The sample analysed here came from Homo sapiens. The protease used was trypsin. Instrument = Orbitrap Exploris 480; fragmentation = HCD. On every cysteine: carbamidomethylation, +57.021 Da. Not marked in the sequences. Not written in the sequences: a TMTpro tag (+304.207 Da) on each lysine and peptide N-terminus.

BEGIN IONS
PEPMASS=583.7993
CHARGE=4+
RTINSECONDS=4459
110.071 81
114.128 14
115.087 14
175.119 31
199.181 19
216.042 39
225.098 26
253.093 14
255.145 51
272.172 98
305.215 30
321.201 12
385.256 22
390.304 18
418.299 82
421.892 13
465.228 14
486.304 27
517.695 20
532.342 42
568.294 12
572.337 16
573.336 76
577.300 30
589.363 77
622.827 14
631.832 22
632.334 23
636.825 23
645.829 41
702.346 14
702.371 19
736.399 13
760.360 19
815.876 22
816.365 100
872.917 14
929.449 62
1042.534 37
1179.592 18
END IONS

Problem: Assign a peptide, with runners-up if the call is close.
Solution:
#1 LNGPQDHSHLLY(+79.97)STIPR (prob. 99%)

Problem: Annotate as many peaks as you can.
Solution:
  110.07 Imm-H
  175.12 y1+
  216.04 Imm-Y(ph)
  225.10 internal HS
  253.09 internal DH
  255.15 y2-NH3+
  272.17 y2+
  305.22 cleaved tag
  385.26 y3+
  390.30 a1+
  418.30 b1+
  465.23 y7++
  486.30 y4+
  532.34 b2+
  568.29 b8-H2O++
  572.34 b3-NH3+
  573.34 y5+
  577.30 b8++
  589.36 b3+
  636.83 b9-H2O++
  645.83 b9++
  702.35 y11++
  702.37 b10++
  816.37 y6+
  929.45 y7+
  1042.53 y8+
  1179.59 y9+